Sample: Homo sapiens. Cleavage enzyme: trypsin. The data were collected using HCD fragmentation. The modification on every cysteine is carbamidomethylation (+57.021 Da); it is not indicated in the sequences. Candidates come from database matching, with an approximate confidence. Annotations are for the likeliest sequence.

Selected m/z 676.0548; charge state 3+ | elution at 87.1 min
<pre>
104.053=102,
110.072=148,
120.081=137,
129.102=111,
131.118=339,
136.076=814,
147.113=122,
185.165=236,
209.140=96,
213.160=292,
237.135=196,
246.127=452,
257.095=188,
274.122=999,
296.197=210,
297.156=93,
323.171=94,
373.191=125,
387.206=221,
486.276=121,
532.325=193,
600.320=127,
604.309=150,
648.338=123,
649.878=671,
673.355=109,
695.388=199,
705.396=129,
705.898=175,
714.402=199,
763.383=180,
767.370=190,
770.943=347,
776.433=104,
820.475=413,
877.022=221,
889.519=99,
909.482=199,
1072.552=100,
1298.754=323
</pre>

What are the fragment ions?
147.113 → y1 +K
648.338 → y6
776.433 → y7 +K
889.519 → y8 +L
1298.754 → y12
649.878 → y12^2+
714.402 → y13^2+ +E
770.943 → y14^2+ +I
820.475 → y15^2+ +V
877.022 → y16^2+ +I
274.122 → b2 +IC
387.206 → b3 +I
486.276 → b4 +V
129.102 → y1-H2O
705.396 → y13-H2O^2+
246.127 → a2
185.165 → internal IV-CO
213.160 → internal IV
297.156 → internal PAQ
373.191 → internal CIV
104.053 → imm(M)
705.898 → y13-H2O^2+ isotope

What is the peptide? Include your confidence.
ICIVIEPAQLLKGDVMVK
Conf.: 99%
Other possibilities: none

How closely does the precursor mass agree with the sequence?
Since the calculated m/z is 676.0528, the error works out to +2.9 ppm.

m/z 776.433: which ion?
m/z: 776.433 | Ion: y7 | Description: the last 7 residues (KGDVMVK), charge 1+

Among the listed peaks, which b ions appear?
b2, b3 and b4.

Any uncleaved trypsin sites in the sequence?
1 missed: after K12.